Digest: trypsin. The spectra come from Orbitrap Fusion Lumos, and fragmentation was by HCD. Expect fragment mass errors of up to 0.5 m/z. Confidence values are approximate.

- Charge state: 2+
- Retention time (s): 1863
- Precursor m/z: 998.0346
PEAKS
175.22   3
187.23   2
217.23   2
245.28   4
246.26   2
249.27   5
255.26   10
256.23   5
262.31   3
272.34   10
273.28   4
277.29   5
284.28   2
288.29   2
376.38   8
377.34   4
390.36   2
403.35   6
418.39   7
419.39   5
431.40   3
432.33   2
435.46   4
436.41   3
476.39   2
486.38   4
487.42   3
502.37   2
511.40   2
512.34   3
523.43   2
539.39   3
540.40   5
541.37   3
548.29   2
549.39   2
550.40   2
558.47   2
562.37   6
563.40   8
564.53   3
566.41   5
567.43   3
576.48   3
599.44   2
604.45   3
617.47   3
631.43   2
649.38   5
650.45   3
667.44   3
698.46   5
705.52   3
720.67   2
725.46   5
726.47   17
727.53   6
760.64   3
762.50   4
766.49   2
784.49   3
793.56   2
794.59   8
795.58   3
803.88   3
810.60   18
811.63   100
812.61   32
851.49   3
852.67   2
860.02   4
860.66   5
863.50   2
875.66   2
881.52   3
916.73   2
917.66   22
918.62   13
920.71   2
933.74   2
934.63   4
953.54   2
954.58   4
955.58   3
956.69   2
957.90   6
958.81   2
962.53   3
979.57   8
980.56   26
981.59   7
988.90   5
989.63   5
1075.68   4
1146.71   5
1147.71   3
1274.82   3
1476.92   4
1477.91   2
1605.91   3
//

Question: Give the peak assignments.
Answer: y3 (376.38), y5 (576.48), y7 (760.64), y8 (875.66), y10 (1075.68), y11 (1146.71), y12 (1274.82), y14 (1476.92), y15 (1605.91), b2 (277.29), b3 (390.36), b8 (920.71), b15++ (810.60), y5-H2O (558.47), a2 (249.27), y11 iso1 (1147.71), y14 iso1 (1477.91)

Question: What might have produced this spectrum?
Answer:
  YIIESDKASLDALAETKK - 99%

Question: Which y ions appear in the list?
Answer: y3, y5, y7, y8, y10, y11, y12, y14 and y15.

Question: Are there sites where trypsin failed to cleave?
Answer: The number of missed sites is 2: after K7 and K17.